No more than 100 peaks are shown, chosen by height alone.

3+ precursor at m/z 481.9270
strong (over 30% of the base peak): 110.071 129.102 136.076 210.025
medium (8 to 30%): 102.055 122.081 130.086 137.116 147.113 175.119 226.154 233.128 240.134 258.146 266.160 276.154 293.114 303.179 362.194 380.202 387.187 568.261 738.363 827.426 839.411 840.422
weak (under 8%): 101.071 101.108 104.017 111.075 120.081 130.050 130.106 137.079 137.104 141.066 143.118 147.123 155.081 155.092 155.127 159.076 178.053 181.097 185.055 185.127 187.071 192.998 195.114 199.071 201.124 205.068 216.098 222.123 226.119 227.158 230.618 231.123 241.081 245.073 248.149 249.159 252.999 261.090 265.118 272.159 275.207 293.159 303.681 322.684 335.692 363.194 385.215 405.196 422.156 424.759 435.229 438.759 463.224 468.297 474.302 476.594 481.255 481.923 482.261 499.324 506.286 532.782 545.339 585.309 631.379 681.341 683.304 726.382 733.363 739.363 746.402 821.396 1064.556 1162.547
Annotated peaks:
| m/z | ion |
|---|---|
| 101.108 | K immonium |
| 102.055 | E immonium |
| 110.071 | H immonium |
| 111.075 | H immonium 13C |
| 129.102 | y1-H2O |
| 130.086 | y1-NH3 |
| 130.106 | y1-H2O 13C |
| 136.076 | Y immonium |
| 137.079 | Y immonium 13C |
| 141.066 | internal TG-H2O |
| 147.113 | y1 |
| 159.076 | internal TG |
| 226.154 | internal PK |
| 227.158 | internal PK 13C |
| 230.618 | b4-NH3++ |
| 248.149 | b2-H2O |
| 258.146 | y2-H2O |
| 265.118 | internal YE-CO |
| 266.160 | b2 |
| 272.159 | internal TGI |
| 276.154 | y2 |
| 293.114 | internal YE |
| 303.179 | b5++ |
| 303.681 | b5++ 13C |
| 362.194 | b3-H2O |
| 363.194 | b3-H2O 13C |
| 380.202 | b3 |
| 387.187 | y3-H2O |
| 405.196 | y3 |
| 422.156 | internal YEE |
| 438.759 | b8++ |
| 481.923 | prec+++ |
| 482.261 | prec+++ 13C |
| 532.782 | y9++ |
| 568.261 | y4 |
| 681.341 | y5 |
| 738.363 | y6 |
| 739.363 | y6 13C |
| 821.396 | y7-H2O |
| 839.411 | y7 |
| 1064.556 | y9 |
Putative IDs:
* HKNPKTGIYEEK | secure, 99%
Calculated monoisotopic mass: 1442.7518 Da | Bond coverage: 9 of 11 | Protein match: Calnexin (CANX, P27824) | Location: 206-217 | Species: Homo sapiens | Order not shown by the fragments: H1-K2, P4-K5

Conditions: The biological source of the sample is Homo sapiens. Sample conditions: material: breast tumour tissue (FFPE) spiked with super-SILAC mix. Peptides were produced with trypsin as the protease. Acquired with HCD fragmentation.